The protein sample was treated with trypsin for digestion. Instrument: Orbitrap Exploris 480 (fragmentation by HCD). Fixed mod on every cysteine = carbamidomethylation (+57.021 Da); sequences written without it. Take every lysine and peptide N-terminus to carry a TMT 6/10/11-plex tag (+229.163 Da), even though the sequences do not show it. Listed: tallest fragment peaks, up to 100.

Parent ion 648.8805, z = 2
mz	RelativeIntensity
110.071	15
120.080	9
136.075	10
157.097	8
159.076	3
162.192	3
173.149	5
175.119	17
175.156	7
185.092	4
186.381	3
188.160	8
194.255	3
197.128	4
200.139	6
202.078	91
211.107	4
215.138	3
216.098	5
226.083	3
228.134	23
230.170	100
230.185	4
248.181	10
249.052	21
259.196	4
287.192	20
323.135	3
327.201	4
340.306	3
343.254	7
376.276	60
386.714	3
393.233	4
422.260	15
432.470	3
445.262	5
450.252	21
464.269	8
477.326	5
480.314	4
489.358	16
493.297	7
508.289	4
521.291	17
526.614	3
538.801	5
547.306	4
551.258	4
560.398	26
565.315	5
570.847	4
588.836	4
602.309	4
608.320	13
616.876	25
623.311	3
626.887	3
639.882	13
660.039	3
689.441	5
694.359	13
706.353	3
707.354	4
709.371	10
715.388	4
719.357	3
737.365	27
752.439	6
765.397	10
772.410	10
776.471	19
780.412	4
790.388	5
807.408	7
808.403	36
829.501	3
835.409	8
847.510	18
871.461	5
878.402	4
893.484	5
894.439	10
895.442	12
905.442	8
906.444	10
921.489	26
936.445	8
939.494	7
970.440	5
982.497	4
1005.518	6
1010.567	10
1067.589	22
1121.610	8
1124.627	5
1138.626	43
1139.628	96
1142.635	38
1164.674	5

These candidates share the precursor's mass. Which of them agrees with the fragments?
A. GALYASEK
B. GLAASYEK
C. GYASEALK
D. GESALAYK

Option C, GYASEALK. The b and y ion matches total 4 for A, 4 for B, 14 for C and 4 for D.

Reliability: 0.99
Fragment assignments: 136.075 imm. Y; 230.170 cleaved tag; 259.196 a1; 287.192 b1; 376.276 y1; 422.260 a2; 450.252 b2; 489.358 y2; 493.297 a3; 521.291 b3; 560.398 y3; 608.320 b4; 639.882 precursor-H2O++; 689.441 y4; 709.371 a5; 719.357 b5-H2O; 737.365 b5; 776.471 y5; 780.412 a6; 790.388 b6-H2O; 808.403 b6; 829.501 y6-H2O; 847.510 y6; 921.489 b7; 1010.567 y7